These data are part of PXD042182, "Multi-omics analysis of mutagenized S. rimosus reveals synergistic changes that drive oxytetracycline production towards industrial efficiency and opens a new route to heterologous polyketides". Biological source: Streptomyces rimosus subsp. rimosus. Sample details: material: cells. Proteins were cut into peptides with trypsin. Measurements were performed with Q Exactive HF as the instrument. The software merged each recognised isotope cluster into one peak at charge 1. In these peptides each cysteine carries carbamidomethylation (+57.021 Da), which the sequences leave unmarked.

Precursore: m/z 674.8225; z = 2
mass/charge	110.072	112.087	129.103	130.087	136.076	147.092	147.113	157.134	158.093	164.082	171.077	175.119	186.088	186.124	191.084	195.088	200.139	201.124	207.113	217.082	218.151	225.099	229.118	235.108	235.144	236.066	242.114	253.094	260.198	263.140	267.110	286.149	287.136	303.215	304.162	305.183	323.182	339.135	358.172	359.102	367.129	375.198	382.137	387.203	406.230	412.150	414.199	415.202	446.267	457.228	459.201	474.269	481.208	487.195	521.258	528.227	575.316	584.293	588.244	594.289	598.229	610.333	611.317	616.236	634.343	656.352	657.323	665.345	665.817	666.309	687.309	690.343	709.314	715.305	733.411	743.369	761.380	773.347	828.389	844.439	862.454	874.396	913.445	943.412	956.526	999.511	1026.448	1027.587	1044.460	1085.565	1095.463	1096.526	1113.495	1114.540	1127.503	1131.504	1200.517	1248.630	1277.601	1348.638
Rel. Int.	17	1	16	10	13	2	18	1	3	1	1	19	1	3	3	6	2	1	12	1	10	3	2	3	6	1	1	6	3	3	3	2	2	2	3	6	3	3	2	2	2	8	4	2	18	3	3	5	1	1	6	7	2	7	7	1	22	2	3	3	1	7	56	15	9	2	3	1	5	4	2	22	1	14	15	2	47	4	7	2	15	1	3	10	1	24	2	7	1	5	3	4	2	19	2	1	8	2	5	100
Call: AYDHEVIDTSAK
Estimated confidence: confident, 99%
Molecular formula: C58H89N15O22
Precursor mass error: -0.2 ppm
Share of listed intensity explained: 56%
Backbone bonds with an ion: 11 of 11
Protein match: Small ribosomal subunit protein uS10 (rpsJ, A0ABY3Z450)
Residues whose order the peaks leave open: none
Peaks accounted for: 110.072 immonium H; 129.103 y1-H2O; 130.087 y1-NH3; 136.076 immonium Y; 147.113 y1; 200.139 y2-H2O; 201.124 y2-NH3; 207.113 a2; 218.151 y2; 235.108 b2; 305.183 y3; 382.137 DHE internal; 406.230 y4; 457.228 EVID internal; 459.201 a4; 481.208 DHEV internal; 487.195 b4; 521.258 y5; 588.244 a5; 598.229 b5-H2O; 616.236 b5; 634.343 y6; 665.817 p-H2O++; 666.309 p-NH3++; 687.309 a6; 715.305 b6; 733.411 y7; 828.389 b7; 844.439 y8-H2O; 862.454 y8; 943.412 b8; 999.511 y9; 1026.448 b9-H2O; 1044.460 b9; 1096.526 y10-H2O; 1113.495 b10-H2O; 1114.540 y10; 1131.504 b10; 1277.601 y11; 1348.638 p